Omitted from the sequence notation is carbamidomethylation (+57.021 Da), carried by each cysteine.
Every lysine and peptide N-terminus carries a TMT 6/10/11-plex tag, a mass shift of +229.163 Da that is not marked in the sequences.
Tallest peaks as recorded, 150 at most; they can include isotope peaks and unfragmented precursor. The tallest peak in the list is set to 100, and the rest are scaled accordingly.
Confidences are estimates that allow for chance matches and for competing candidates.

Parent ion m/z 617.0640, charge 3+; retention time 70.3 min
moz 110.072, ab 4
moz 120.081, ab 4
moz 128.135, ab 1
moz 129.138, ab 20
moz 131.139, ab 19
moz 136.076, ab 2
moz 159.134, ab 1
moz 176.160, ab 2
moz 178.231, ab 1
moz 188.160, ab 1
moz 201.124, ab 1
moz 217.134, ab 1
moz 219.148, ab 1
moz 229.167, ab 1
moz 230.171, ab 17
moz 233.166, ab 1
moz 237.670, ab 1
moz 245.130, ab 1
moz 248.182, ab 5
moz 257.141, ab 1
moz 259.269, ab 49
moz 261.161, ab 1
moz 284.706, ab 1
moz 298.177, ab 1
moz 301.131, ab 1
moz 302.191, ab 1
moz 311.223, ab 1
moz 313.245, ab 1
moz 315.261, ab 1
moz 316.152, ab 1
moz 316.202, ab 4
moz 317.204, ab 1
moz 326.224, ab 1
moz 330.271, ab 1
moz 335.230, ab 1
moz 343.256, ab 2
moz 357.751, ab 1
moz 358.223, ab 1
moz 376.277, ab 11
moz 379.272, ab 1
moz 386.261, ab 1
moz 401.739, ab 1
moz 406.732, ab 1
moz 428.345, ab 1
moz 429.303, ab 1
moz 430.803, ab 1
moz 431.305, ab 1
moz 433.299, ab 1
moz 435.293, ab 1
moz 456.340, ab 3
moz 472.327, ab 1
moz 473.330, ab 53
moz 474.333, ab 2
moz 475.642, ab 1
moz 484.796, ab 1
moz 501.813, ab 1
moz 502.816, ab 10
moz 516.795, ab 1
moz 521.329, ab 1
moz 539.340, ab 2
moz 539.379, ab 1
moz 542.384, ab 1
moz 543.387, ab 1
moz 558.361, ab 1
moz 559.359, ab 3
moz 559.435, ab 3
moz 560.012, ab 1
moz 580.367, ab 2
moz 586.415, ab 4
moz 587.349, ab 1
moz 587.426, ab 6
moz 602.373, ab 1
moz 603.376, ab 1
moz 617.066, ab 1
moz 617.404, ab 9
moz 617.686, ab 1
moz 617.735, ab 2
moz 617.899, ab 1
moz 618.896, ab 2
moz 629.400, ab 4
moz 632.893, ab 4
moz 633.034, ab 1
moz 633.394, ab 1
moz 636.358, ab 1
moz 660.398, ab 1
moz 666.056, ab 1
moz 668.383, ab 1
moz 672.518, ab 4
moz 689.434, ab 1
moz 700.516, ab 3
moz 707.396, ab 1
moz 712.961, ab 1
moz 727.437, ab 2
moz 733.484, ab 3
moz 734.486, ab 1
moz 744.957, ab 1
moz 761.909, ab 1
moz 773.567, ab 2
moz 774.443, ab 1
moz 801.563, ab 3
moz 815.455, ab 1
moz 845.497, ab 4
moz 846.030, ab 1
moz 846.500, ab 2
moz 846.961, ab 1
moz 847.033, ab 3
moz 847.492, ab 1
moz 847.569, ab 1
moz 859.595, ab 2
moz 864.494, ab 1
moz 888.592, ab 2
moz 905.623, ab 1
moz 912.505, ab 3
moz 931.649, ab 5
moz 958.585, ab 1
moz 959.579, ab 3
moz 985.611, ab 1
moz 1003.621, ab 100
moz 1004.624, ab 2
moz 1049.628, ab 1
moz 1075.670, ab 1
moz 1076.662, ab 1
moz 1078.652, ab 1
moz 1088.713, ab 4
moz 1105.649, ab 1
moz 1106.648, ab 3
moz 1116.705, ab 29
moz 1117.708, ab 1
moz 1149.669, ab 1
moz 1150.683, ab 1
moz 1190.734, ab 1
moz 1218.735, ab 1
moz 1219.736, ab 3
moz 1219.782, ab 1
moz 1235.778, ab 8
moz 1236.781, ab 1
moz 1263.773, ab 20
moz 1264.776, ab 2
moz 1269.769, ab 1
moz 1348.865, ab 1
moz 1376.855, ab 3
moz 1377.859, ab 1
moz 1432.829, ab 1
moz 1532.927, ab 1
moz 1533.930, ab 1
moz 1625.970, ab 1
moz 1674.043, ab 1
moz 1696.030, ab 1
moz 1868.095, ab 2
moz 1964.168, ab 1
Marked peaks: 376.277 y1 | 473.330 y2 | 586.415 y3 | 733.484 y4 | 1149.669 y8 | 587.426 b1 | 700.516 b2 | 801.563 b3 | 888.592 b4 | 1003.621 b5 | 1116.705 b6 | 1263.773 b7 | 1376.855 b8 | 985.611 b5-H2O | 559.435 a1 | 672.518 a2 | 773.567 a3 | 1088.713 a6 | 1235.778 a7 | 1348.865 a8 | 617.066 p+++ | 233.166 internal IF-CO | 261.161 internal IF | 316.152 internal SDI | 120.081 immonium F | 230.171 intact tag | 128.135 reporter | 129.138 reporter | 131.139 reporter | 474.333 y2 13C | 734.486 y4 13C | 1004.624 b5 13C | 1117.708 b6 13C | 1236.781 a7 13C | 1264.776 b7 13C | 1377.859 b8 13C
Call: KITSDIFIPK, probability 99%
Mods: only the fixed ones | Formula: C79[13C]12H152N15[15N]3O21 | Precursor mass error: +0.5 ppm | Matched intensity: 62% | Bond coverage: 9 of 9 | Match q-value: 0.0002 | Species: Bacillus subtilis | Observed mass: 1848.170 Da | Stretches of unproven order: none

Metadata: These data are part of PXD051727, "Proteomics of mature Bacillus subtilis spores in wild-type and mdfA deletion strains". The sample analysed here came from Bacillus subtilis PY79. Sample details: strain: PY79; material: mature spores; extract: high pH reversed-phase peptide fraction; fraction: 7. Protein digestion was performed with trypsin. MS used: Orbitrap Fusion.